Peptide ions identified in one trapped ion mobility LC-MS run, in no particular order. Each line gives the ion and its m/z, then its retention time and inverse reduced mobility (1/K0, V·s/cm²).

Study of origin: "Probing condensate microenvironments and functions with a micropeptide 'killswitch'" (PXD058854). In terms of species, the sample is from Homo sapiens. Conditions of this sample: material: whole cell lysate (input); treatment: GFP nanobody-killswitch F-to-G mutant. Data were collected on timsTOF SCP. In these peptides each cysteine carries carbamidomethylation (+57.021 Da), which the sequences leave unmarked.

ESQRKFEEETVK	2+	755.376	12.5	0.991
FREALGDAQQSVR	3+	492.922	19.7	0.820
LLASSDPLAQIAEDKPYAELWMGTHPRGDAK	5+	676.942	49.7	0.948
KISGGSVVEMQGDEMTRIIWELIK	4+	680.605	62.2	0.911
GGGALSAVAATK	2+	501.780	20.8	0.839